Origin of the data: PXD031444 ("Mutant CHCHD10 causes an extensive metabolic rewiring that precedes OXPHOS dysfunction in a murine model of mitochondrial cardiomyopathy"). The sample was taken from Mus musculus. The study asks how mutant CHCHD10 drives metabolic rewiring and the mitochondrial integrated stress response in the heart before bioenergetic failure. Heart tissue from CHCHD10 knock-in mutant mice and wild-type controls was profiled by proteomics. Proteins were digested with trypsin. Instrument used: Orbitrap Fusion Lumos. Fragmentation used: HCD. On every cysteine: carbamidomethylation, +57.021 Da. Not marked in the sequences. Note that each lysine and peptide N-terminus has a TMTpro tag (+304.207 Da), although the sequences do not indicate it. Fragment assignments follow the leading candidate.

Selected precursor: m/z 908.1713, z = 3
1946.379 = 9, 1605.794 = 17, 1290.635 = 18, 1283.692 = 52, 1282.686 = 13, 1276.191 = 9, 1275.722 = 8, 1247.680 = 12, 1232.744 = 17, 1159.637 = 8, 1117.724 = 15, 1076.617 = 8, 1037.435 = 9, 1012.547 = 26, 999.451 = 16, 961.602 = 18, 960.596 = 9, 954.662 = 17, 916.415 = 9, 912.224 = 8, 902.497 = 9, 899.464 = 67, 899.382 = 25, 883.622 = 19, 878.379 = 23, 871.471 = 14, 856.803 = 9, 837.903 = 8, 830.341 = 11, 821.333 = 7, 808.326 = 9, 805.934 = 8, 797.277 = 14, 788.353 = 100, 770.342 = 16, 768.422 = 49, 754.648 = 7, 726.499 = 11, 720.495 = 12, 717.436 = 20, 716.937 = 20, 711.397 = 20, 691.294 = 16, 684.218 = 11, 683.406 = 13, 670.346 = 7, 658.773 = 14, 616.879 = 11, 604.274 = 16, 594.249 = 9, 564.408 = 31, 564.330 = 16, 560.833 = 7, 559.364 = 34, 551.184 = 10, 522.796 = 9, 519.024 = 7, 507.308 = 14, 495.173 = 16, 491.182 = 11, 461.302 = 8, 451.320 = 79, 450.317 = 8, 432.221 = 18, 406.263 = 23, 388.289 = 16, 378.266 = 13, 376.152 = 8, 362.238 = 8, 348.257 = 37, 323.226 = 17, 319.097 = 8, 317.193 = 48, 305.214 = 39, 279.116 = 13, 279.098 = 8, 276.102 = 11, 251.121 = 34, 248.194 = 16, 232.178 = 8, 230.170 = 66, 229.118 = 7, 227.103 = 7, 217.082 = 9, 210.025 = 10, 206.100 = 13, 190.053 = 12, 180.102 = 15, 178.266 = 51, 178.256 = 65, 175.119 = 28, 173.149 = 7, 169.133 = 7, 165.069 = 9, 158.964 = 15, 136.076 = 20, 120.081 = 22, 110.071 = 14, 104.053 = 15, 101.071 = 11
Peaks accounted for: 451.320 (y1); 883.622 (y2); 954.662 (y3); 1117.724 (y4); 559.364 (y4^2); 1232.744 (y5); 616.879 (y5^2); 716.937 (y7^2); 406.263 (b1); 507.308 (b2); 564.330 (b3); 711.397 (b4); 768.422 (b5); 899.464 (b6); 1012.547 (b7); 1290.635 (b9); 1605.794 (b12); 378.266 (a1); 683.406 (a4); 871.471 (a6); 902.497 (precursor-17^3); 104.053 (imm(M)); 120.081 (imm(F)); 136.076 (imm(Y)); 305.214 (tag ion); 717.436 (y7^2 iso1)
ID: TTGFGMIYDSLDYAKK (confidence 99%)
Modified residues: only the fixed ones; Formula: C106[13C]21H199N21[15N]6O35S; Precursor error: +1.9 ppm; Matched intensity: 34%; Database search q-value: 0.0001; Measured neutral mass: 2721.492 Da